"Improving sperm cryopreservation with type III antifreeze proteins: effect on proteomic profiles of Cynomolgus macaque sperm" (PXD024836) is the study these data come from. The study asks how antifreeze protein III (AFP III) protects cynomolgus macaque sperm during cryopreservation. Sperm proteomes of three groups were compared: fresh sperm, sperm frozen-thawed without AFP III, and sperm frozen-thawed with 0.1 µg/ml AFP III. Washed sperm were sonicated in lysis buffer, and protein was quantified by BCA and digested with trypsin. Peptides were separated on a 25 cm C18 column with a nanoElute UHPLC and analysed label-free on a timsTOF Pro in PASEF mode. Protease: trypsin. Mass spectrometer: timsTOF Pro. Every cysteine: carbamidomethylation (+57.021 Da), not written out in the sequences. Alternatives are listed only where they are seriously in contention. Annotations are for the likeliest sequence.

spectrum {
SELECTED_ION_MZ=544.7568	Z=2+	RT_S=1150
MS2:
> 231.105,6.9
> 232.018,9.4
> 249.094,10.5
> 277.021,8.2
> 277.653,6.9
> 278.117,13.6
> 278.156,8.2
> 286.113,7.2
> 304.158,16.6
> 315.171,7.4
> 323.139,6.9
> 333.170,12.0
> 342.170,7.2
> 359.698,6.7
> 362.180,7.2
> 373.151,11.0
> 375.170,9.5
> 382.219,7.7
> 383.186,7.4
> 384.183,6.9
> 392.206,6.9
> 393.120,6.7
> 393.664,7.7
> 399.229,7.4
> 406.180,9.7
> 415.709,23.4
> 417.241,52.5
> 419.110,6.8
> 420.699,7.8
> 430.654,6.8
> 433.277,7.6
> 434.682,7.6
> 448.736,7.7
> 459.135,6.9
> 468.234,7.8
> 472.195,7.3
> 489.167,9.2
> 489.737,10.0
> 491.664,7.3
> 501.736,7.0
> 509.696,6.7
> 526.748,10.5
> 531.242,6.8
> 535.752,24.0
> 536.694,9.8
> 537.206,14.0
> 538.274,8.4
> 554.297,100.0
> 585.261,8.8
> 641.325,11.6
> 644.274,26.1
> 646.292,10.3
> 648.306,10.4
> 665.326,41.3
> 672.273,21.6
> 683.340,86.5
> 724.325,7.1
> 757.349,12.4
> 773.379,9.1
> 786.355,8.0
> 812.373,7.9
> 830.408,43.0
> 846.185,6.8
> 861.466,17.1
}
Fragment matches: y2 +ER = 304.158 | y3 +I = 417.241 | y4 +H = 554.297 | y4++ = 277.653 | y5 +E = 683.340 | y5++ = 342.170 | y6 +F = 830.408 | y6++ = 415.709 | b5 = 672.273 | y3-H2O = 399.229 | y5-H2O = 665.326 | y5-H2O++ = 333.170 | a5 = 644.274 | prec-H2O++ = 535.752
Leading candidate: [-18.0106]-EFFEHIER
Posterior probability: 70%
Alternatives: none of these, probability 30%